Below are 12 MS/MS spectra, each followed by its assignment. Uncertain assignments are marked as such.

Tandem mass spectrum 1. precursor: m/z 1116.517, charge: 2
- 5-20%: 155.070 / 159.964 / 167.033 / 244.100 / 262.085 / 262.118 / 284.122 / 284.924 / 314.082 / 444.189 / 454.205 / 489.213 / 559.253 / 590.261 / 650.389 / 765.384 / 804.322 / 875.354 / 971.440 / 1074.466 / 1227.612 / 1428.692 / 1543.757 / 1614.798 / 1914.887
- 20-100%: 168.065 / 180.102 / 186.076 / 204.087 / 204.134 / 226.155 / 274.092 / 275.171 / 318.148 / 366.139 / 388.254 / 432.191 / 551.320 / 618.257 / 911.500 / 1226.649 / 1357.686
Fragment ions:
- y2+ +GK, 204.134
- y3+ +A, 275.171
- y4+ +I, 388.254
- y5+ +Y, 551.320
- y6+ +V, 650.389
- y9+ +GGF, 911.500
- y12+ +SLD, 1226.649
- y13+ +M, 1357.686
- y15+ +DA, 1543.757
- y16+ +A, 1614.798
- y19+ +NGE, 1914.887
- b2+ +(+57.02)-IM(+15.99), 318.148
- b3+ +N, 432.191
- b4+ +G, 489.213
- b5+ +E, 618.257
- b7+ +AD, 804.322
- b8+ +A, 875.354
- a5+, 590.261
- internal M(+15.99)N, 262.085
- internal GGF, 262.118
Proposed sequence: (+57.02)-IM(+15.99)NGEADAMSLDGGFVYIAGK
Match probability: 85%
Close rivals: n/a
PTMs: carbamidomethylation on the N-terminus and oxidation on M2; Molecular formula: C96H150N24O33S2; Explained intensity: 49%

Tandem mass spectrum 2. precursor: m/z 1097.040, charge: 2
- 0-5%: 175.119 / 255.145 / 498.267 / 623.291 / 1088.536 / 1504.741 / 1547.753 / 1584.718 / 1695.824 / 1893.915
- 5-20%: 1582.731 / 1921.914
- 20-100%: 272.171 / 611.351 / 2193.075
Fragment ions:
- y1+ +R, 175.119
- y2+ +P, 272.171
- y4+ +PE, 498.267
- y5+ +L, 611.351
- b14+, 1582.731
- b15+ +L, 1695.824
- b17+ +PE, 1921.914
- y2-NH3+, 255.145
- y13-NH3+, 1547.753
- a17+, 1893.915
- parent-NH3++, 1088.536
- parent+, 2193.075
Proposed sequence: SAGWNIPIGLLYC(+57.02)DLPEPR with a sodium ion in place of a proton (+21.982 Da); the site is not settled
Match probability: 40%
Close rivals: n/a

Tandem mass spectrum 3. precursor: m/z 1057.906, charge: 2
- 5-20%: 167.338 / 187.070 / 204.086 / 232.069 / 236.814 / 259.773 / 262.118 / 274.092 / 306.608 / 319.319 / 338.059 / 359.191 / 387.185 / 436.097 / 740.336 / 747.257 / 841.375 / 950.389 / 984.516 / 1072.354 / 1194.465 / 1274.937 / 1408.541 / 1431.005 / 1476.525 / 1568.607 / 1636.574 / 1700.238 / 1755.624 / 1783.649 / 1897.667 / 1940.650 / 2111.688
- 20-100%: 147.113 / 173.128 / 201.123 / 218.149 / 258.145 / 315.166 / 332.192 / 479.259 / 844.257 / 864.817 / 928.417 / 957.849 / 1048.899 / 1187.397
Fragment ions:
- y1+ +K, 147.113
- y2+ +A, 218.149
- y3+ +N, 332.192
- y4+ +F, 479.259
- y6+ +TC(+57.02), 740.336
- y7+ +T, 841.375
- y8+ +S, 928.417
- y13+, 1568.607
- y14++ +C(+57.02), 864.817
- y16++ +GE, 957.849
- b2+ +SL, 201.123
- b3+ +G, 258.145
- b4+ +E, 387.185
- b7+ +C(+57.02)C(+57.02)D(+21.98), 844.257
- b9+ +VE, 1072.354
- b10+ +D, 1187.397
- b13+ +STT, 1476.525
- b14+ +C(+57.02), 1636.574
- b16+ +FN, 1897.667
- y3-NH3+, 315.166
- a2+, 173.128
- a4+, 359.191
- parent-H2O++, 1048.899
- internal GE, 187.070
- internal FN, 262.118
Proposed sequence: SLGEC(+57.02)C(+57.02)DVEDSTTC(+57.02)FNAK, carrying a sodium ion in place of a proton (+21.982 Da) at an undetermined site
Match probability: 90%
Close rivals: n/a

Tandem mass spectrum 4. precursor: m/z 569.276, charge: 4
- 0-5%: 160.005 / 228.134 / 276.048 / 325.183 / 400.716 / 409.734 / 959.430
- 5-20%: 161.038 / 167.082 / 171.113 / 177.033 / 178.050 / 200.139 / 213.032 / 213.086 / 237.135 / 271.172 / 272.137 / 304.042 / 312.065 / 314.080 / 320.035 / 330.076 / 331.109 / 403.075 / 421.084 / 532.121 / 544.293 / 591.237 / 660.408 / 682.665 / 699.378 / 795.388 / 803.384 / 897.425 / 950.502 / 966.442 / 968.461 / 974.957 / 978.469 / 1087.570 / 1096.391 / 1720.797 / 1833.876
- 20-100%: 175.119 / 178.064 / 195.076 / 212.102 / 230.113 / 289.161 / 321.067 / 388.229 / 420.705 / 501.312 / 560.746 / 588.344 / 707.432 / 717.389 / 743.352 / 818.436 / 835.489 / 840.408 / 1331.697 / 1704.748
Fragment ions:
- y1+ +R, 175.119
- y5+, 707.432
- y6+ +Q, 835.489
- y8+ +HD, 1087.570
- y8++, 544.293
- y10+ +PF, 1331.697
- y12++ +NC(+57.02), 803.384
- y13+ +D, 1720.797
- y14+ +L, 1833.876
- b2+ +TQ, 230.113
- y3-NH3++, 200.139
- y6-NH3++, 409.734
- b2-H2O+, 212.102
- b2-NH3+, 213.086
Proposed sequence: TQPNLDNC(+57.02)PFHDQPH(+57.02)LKR
Match probability: 55%
Close rivals: TQPNLDNC(+57.02)PFHDQPHLK(+57.02)R, probability 20%

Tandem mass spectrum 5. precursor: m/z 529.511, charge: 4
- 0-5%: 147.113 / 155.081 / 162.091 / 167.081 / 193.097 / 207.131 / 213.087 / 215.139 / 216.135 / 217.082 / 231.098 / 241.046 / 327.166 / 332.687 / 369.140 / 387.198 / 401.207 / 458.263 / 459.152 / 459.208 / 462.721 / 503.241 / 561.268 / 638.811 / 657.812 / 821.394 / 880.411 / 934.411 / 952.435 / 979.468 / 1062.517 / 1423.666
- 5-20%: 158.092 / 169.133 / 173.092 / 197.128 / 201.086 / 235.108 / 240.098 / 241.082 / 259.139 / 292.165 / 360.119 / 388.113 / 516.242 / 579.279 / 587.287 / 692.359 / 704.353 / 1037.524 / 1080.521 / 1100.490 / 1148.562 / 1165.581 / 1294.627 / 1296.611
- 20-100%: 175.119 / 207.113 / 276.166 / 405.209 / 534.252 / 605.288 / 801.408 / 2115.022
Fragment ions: no ion series assigned
Proposed sequence: unknown

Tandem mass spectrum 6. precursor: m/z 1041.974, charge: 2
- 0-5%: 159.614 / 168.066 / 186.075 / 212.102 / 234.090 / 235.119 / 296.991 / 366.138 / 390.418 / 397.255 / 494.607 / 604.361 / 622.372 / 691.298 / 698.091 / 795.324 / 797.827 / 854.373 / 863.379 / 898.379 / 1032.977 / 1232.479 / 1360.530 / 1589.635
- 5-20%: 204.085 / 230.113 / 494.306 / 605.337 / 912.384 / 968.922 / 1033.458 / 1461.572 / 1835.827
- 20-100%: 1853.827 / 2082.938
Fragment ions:
- y3+ +HLK, 397.255
- y4+ +P, 494.306
- y5+ +Q, 622.372
- y15+, 1853.827
- b2+ +TQ, 230.113
- b6+, 691.298
- b12+, 1461.572
- b13+ +Q, 1589.635
- b13++, 795.324
- b15++ +PH, 912.384
- b16++ +L, 968.922
- y5-NH3+, 605.337
- y15-H2O+, 1835.827
- b2-H2O+, 212.102
- parent-H2O++, 1032.977
- parent-NH3++, 1033.458
- parent+, 2082.938
- internal PH, 235.119
Proposed sequence: TQPNLDNC(+57.02)PFHDQPHLK + a sodium ion in place of a proton (+21.982 Da) (site open)
Match probability: 40%
Close rivals: n/a

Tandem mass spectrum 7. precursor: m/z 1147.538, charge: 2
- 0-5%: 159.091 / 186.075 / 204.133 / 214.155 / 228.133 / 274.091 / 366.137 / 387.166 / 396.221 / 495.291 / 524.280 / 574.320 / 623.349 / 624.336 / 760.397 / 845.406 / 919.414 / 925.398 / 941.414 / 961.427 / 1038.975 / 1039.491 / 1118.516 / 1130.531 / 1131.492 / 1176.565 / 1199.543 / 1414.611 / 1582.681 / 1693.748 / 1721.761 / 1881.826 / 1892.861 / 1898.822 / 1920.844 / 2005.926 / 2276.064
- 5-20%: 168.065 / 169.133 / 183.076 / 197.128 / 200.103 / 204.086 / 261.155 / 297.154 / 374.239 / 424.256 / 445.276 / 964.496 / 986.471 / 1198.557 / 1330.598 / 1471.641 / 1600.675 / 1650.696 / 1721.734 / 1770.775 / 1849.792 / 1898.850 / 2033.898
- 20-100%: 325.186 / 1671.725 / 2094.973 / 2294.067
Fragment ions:
- y2+ +GK, 204.133
- y3+ +G, 261.155
- y4+ +L, 374.239
- y5+ +A, 445.276
- y6+ +E, 574.320
- y7+ +W, 760.397
- y9+ +GF, 964.496
- y11+ +PD, 1176.565
- y13+ +SE(+21.98), 1414.611
- y14+ +G, 1471.641
- y15+ +E, 1600.675
- y16+ +A, 1671.725
- y17+ +V, 1770.775
- y18+ +Q, 1898.850
- y20+ +PV, 2094.973
- b2+ +AQ, 200.103
- b3+ +P, 297.154
- b4+ +V, 396.221
- b5+ +Q, 524.280
- b6+ +V, 623.349
- b11+, 1118.516
- b13+ +PD, 1330.598
- b17+, 1849.792
- b18+ +A, 1920.844
- b19+ +L, 2033.898
- y15-H2O+, 1582.681
- y18-NH3+, 1881.826
- y18-NH3++, 941.414
- y20-H2O++, 1038.975
- b2-NH3+, 183.076
- a19+, 2005.926
- parent+, 2294.067
- internal PV-CO, 169.133
- internal PV, 197.128
- internal VQ, 228.133
- internal QPV, 325.186
- internal WEA, 387.166
- internal PVQV, 424.256
- internal PVQVA, 495.291
- internal PVQVAE, 624.336
- imm W, 159.091
Proposed sequence: AQPVQVAEGSEPDGFWEALGGK with a sodium ion in place of a proton (+21.982 Da); the site is not settled
Match probability: 90%
Close rivals: n/a

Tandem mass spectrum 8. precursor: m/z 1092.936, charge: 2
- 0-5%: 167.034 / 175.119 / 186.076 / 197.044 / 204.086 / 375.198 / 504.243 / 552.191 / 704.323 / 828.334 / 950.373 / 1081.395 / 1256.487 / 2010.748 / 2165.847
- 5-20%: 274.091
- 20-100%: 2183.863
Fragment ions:
- y1+ +R, 175.119
- y3+ +AE, 375.198
- y4+ +E, 504.243
- y6+ +AE, 704.323
- b5+, 552.191
- b10+, 1081.395
- b19+, 2010.748
Proposed sequence: VGEEDEEAAEAEAEAEEAER with a sodium ion in place of a proton (+21.982 Da) (unlocalised)
Match probability: 40%
Close rivals: n/a

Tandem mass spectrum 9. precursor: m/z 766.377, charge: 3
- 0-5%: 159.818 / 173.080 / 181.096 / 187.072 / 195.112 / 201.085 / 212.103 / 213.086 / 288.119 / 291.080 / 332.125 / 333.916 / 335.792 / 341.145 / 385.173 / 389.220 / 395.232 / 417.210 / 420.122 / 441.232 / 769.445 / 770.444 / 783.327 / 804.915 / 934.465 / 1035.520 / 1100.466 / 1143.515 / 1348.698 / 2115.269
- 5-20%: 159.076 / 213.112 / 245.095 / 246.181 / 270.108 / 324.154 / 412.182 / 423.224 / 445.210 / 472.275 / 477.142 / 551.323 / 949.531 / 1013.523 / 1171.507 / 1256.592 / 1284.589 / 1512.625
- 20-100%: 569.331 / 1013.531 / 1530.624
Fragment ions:
- y2+ +VK, 246.181
- y4+ +PE, 472.275
- y5+ +P, 569.331
- y7+ +SI, 769.445
- y9+ +PM(+15.99), 1013.531
- y14++, 804.915
- y17++ +GAM, 934.465
- b2+ +GT, 159.076
- b3+ +E, 288.119
- b11+, 1100.466
- b12+ +A, 1171.507
- b13+ +I, 1284.589
- y5-H2O+, 551.323
- y9-CH4SO+, 949.531
- b3-H2O+, 270.108
- b4-H2O+, 341.145
- b5-H2O+, 412.182
- a12+, 1143.515
- a13+, 1256.592
- internal PP, 195.112
- internal EA, 201.085
- internal PM(+15.99), 245.095
- internal PPE, 324.154
- internal PM(+15.99)S, 332.125
- internal PPEV, 423.224
- internal IPM(+15.99)S, 445.210
Proposed sequence: GTEAAGAMFLEAIPM(+15.99)SIPPEVK plus a sodium ion in place of a proton (+21.982 Da), site not determined
Match probability: 80%
Close rivals: GTEAAGAMFLEAIP(+15.99)MSIPPEVK with a sodium ion in place of a proton (+21.982 Da) (unlocalised), probability 10%

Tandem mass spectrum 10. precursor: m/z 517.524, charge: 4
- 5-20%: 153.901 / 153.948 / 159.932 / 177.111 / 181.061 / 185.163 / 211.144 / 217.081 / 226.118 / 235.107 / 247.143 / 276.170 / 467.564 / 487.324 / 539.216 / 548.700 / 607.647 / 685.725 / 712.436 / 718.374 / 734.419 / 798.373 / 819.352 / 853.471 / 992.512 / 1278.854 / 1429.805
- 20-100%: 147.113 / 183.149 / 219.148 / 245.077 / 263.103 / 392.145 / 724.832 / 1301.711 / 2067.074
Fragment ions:
- y1+ +K, 147.113
- y4+ +NLI, 487.324
- y6+ +PQ, 712.436
- y8+ +E(+21.98)E, 992.512
- y11+ +PLV, 1301.711
- y12+ +K, 1429.805
- y15+++ +DEF, 607.647
- b2+ +VF, 247.143
- a2+, 219.148
- parent+, 2067.074
- internal PL-CO, 183.149
- internal PL, 211.144
- internal DE-CO, 217.081
- internal PQ, 226.118
- internal FD-CO, 235.107
- internal DE, 245.077
- internal FD, 263.103
- internal FK, 276.170
- internal FDE, 392.145
- internal FDEF, 539.216
Proposed sequence: VFDEFKPLVEEPQNLIK and a sodium ion in place of a proton (+21.982 Da), position not fixed by the fragments
Match probability: 90%
Close rivals: n/a

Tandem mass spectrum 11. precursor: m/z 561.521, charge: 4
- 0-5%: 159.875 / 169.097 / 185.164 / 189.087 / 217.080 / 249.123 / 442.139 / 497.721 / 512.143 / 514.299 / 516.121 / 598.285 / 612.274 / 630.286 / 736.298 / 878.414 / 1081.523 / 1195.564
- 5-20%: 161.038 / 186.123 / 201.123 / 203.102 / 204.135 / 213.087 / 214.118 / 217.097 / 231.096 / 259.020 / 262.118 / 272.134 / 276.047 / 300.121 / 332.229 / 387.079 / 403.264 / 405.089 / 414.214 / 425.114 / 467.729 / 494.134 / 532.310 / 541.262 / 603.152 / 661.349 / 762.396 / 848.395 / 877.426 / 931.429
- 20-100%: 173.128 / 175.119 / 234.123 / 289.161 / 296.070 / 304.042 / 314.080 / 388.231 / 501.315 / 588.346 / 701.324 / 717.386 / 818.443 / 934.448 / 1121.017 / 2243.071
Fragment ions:
- y1+ +K(+57.02), 204.135
- y2+ +K, 332.229
- y3+ +A, 403.264
- y4+ +E, 532.310
- y5+ +E, 661.349
- y6+ +T, 762.396
- y7+ +D, 877.426
- y8+ +G, 934.448
- y8++, 467.729
- y9+ +F, 1081.523
- y9++, 541.262
- y10+ +N, 1195.564
- y10++, 598.285
- b3+ +LYH, 414.214
- b5+ +SE, 630.286
- b6+ +A, 701.324
- b7+ +F, 848.395
- y1-H2O+, 186.123
- y4-H2O+, 514.299
- b5-H2O+, 612.274
- b8-H2O+, 931.429
- parent+, 2243.071
Proposed sequence: LYHSEAFTVNFGDTEEAKK(+57.02)
Match probability: 55%
Close rivals: LYHSEAFTVNFGDTEEAK(+57.02)K, probability 15%

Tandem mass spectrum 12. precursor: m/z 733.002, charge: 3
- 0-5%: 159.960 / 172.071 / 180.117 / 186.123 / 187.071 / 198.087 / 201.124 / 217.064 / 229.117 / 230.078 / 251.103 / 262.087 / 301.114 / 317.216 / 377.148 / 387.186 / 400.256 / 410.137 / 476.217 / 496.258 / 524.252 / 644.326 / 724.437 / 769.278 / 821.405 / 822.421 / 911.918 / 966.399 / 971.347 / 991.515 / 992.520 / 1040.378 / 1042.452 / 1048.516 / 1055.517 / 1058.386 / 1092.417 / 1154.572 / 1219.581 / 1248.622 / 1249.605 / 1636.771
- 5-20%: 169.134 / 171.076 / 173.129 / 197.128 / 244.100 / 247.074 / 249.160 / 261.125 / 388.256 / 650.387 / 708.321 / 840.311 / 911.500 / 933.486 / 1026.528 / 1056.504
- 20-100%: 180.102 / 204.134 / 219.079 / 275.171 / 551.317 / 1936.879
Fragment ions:
- y2+ +GK, 204.134
- y3+ +A, 275.171
- y4+ +I, 388.256
- y5+ +Y, 551.317
- y6+ +V, 650.387
- y9+ +GGF, 911.500
- y10+ +D, 1026.528
- y16+, 1636.771
- y18++ +GE, 911.918
- y19+ +N, 1936.879
- y20++ +M(+15.99), 1042.452
- b2+ +IM(+15.99), 261.125
- b7+, 769.278
- b8+ +A, 840.311
- b9+ +M, 971.347
- b10+ +S, 1058.386
- y2-H2O+, 186.123
- b2-CH4SO+, 197.128
- b10-H2O+, 1040.378
- internal NG, 172.071
- internal SL-CO, 173.129
- internal GE, 187.071
- internal SL, 201.124
- internal MS, 219.079
- internal LD, 229.117
- internal DGG, 230.078
- internal M(+15.99)N, 262.087
- internal NGE, 301.114
- internal DGGF, 377.148
Proposed sequence: IM(+15.99)NGEADAMSLDGGFVYIAGK plus a sodium ion in place of a proton (+21.982 Da), site not determined
Match probability: 90%
Close rivals: n/a

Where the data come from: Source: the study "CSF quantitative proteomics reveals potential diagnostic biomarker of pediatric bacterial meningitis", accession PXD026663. The sample under study is from Homo sapiens. The sample was digested using trypsin. Spectrometer: Q Exactive. Note that fragments of known charge are reported as if singly charged.